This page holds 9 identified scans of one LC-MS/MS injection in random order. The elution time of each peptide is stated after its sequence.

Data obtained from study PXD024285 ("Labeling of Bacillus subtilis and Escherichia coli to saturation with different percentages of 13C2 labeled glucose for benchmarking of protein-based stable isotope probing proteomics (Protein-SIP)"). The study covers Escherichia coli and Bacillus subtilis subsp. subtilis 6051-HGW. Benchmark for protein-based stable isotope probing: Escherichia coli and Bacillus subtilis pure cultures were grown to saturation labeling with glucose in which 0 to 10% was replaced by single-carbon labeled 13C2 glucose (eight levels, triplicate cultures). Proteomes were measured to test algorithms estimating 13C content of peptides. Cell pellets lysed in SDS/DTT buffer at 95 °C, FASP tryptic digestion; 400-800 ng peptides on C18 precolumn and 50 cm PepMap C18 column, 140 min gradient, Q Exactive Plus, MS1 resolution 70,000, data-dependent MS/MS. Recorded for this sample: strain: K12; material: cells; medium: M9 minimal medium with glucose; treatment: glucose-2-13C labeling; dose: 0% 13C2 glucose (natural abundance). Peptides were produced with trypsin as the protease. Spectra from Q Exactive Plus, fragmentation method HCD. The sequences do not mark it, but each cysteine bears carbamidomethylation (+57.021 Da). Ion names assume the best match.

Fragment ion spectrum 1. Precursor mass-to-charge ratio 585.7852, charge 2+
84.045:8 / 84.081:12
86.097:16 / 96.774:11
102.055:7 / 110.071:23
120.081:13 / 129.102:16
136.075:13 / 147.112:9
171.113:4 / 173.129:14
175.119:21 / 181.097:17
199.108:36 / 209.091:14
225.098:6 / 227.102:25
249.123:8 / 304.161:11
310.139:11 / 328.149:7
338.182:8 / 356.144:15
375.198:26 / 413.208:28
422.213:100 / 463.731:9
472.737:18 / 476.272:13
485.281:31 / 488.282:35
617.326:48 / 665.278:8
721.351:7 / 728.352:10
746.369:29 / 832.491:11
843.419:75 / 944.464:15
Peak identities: 84.045 Imm-E-H2O, 86.097 Imm-L/I, 102.055 a1, 175.119 y1, 199.108 a2, 209.091 b2-H2O, 227.102 b2, 304.161 y2, 310.139 b3-H2O, 328.149 b3, 356.144 internal-PEE, 375.198 y3, 413.208 y7-H2O²⁺, 422.213 y7²⁺, 463.731 y8-H2O²⁺, 472.737 y8²⁺, 488.282 y4, 617.326 y5, 665.278 b6-H2O, 728.352 y6-H2O, 746.369 y6, 843.419 y7, 944.464 y8
Peptide: EPTPEELAER (very strong)
tR = 60.8 min

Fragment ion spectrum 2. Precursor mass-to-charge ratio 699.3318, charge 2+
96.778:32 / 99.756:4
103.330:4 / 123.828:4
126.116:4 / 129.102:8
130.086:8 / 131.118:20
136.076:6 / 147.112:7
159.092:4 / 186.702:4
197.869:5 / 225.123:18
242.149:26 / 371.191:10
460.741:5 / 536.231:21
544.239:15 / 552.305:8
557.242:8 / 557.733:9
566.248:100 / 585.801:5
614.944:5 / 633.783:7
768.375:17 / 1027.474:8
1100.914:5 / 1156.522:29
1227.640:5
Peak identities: 129.102 y1-H2O, 130.086 y1-NH3, 136.076 Imm-Y, 147.112 y1, 225.123 b2-NH3, 242.149 b2, 371.191 b3, 552.305 y4, 633.783 y10-H2O²⁺, 768.375 y6, 1027.474 y8, 1156.522 y9
Peptide: LQEMQSEEYLK (very strong)
tR = 67.5 min

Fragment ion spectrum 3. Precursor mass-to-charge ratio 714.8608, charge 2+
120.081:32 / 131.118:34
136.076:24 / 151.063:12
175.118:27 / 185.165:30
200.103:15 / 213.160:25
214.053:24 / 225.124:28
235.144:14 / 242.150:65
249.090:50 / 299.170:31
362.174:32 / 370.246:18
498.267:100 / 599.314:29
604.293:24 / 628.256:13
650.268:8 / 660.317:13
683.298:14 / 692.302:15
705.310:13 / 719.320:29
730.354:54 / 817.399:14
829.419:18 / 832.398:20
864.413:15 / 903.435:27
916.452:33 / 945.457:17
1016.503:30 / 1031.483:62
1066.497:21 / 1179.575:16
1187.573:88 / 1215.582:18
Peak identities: 175.118 y1, 225.124 b2-NH3, 242.150 b2, 299.170 b3, 498.267 y4, 599.314 y5, 730.354 y6, 829.419 y7, 916.452 y8, 1031.483 y9, 1187.573 y11
Peptide: LQGVDSVMTPPER (very strong)
tR = 72.9 min

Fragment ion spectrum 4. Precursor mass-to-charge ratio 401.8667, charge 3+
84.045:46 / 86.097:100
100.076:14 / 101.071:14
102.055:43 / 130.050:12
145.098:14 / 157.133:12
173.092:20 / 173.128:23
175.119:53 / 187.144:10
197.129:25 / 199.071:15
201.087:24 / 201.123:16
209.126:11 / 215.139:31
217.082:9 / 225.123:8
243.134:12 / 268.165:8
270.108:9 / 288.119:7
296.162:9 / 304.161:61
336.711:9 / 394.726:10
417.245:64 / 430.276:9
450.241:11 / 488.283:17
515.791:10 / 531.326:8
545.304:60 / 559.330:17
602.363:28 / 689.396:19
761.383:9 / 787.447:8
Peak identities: 84.045 Imm-E-H2O, 86.097 Imm-L/I, 102.055 a1, 173.092 internal-AE-CO, 175.119 y1, 199.071 internal-ES-H2O, 201.087 internal-AE, 209.126 y3²⁺, 215.139 a2, 217.082 internal-ES, 225.123 b2-H2O, 243.134 b2, 270.108 internal-AES-H2O, 288.119 internal-AES, 296.162 b3-H2O, 304.161 y2, 417.245 y3, 488.283 y4, 545.304 y5, 761.383 y7
Peptide: ELAESEGAIER (very strong)
Further peaks fit a co-eluting peptide: LSATLAAR/2 at m/z 401.74, with 201.123 b2, 430.276 y4, 531.326 y5, 602.363 y6, 689.396 y7
tR = 54.5 min

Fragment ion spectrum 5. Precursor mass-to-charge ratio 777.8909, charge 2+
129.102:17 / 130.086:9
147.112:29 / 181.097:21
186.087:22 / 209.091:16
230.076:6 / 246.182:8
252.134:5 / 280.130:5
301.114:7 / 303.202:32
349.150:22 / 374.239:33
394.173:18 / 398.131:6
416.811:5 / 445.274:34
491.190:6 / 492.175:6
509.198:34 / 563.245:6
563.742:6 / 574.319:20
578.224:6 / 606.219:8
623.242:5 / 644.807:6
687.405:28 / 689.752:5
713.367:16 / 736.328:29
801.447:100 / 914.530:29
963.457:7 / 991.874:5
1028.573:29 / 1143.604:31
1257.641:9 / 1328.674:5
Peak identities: 129.102 y1-H2O, 130.086 y1-NH3, 147.112 y1, 186.087 internal-AN, 209.091 b2-H2O, 230.076 internal-ND, 246.182 y2, 280.130 b3-H2O, 301.114 internal-AND, 303.202 y3, 374.239 y4, 394.173 b4-H2O, 445.274 y5, 509.198 b5-H2O, 574.319 y6, 623.242 b6-H2O, 687.405 y7, 713.367 y14²⁺, 736.328 b7-H2O, 801.447 y8, 914.530 y9, 963.457 b9-H2O, 1028.573 y10, 1143.604 y11, 1257.641 y12, 1328.674 y13
Peptide: EPANDNINLEAAGVK (very strong)
tR = 69.7 min

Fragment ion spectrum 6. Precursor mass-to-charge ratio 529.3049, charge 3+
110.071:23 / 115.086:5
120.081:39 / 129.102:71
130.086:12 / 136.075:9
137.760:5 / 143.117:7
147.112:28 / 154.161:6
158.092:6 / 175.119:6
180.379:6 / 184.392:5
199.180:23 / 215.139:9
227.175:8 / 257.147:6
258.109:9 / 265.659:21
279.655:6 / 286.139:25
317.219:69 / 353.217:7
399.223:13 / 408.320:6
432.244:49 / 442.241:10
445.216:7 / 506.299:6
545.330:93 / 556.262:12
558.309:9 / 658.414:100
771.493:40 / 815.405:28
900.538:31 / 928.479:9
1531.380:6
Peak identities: 129.102 y1-H2O, 130.086 y1-NH3, 147.112 y1, 199.180 internal-LI-CO, 227.175 internal-LI, 258.109 internal-QE, 279.655 b5²⁺, 286.139 internal-IDG, 317.219 y3, 399.223 internal-IIDG, 432.244 y4, 445.216 b4, 506.299 y9-NH3²⁺, 545.330 y5, 558.309 b5, 658.414 y6, 771.493 y7, 815.405 b7, 900.538 y8, 928.479 b8
Peptide: MKNALQELIIDGIK (very strong)
tR = 123.7 min

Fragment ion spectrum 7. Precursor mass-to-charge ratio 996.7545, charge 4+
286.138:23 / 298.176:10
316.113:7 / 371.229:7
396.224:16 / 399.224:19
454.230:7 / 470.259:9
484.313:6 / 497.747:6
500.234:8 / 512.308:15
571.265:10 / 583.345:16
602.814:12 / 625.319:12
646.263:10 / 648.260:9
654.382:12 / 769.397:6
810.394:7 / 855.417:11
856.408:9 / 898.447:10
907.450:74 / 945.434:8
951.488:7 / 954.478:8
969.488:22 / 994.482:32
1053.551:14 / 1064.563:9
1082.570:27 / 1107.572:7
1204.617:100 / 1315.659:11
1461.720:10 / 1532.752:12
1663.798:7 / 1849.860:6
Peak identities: 286.138 b3, 298.176 internal-PLS, 316.113 internal-ADE, 371.229 a4, 396.224 internal-PAVQ, 399.224 b4, 454.230 y8²⁺, 484.313 a5, 497.747 y9²⁺, 512.308 b5, 583.345 b6, 602.814 y11²⁺, 625.319 y5, 648.260 internal-PGQSYD, 654.382 b7, 810.394 y7, 898.447 b9, 907.450 y8, 969.488 b10, 994.482 y9, 1064.563 b11-H2O, 1082.570 b11, 1107.572 y10, 1204.617 y11, 1315.659 y12-NH3, 1461.720 y13, 1532.752 y14, 1663.798 y15, 1849.860 y16
Peptide: GDLLLAADEALPAVQSASVDVVWMAEQPLSPGQSYDIK (very strong)
tR = 126.6 min

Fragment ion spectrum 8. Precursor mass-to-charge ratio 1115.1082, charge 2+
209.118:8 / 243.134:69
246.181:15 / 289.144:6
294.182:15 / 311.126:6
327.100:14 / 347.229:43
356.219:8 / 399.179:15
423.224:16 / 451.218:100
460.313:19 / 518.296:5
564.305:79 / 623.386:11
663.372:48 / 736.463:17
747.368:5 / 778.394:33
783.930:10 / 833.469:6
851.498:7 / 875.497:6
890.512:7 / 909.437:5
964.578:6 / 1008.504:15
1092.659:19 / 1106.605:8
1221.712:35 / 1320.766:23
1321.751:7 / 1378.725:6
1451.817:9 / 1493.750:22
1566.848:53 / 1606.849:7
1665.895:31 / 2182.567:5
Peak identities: 243.134 internal-LE, 246.181 y2, 294.182 a3, 347.229 y3, 356.219 internal-LEL, 423.224 a4, 451.218 b4, 460.313 y4, 564.305 b5, 623.386 y5, 663.372 b6, 736.463 y6, 747.368 b13²⁺, 778.394 b7, 783.930 y13²⁺, 833.469 y14²⁺, 851.498 y7, 909.437 b8, 964.578 y8, 1008.504 b9, 1092.659 y9, 1106.605 prec-NH3²⁺, 1221.712 y10, 1320.766 y11, 1378.725 b12, 1451.817 y12, 1493.750 b13, 1566.848 y13, 1606.849 b14, 1665.895 y14
Peptide: (pyro)-QPLELVDMVEKLDLYITVK (very strong)
tR = 130.3 min

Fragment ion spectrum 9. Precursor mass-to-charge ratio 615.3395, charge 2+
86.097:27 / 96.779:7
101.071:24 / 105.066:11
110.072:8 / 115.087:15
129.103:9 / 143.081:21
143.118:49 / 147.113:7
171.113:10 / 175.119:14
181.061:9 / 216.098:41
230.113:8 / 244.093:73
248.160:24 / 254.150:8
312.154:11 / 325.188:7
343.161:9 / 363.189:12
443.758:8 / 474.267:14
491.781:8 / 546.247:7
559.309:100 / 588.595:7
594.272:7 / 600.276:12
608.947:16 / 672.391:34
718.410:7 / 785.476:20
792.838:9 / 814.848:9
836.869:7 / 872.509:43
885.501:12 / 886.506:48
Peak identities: 86.097 Imm-L/I, 101.071 Imm-Q, 115.087 a2, 129.103 y1-H2O, 143.081 b2, 147.113 y1, 216.098 internal-SQ, 230.113 b3, 248.160 y2, 312.154 internal-PVD, 363.189 y3, 491.781 y9-H2O²⁺, 559.309 y5, 672.391 y6, 785.476 y7, 872.509 y8
Peptide: AASQSIIPVDTK (very strong)
tR = 68.0 min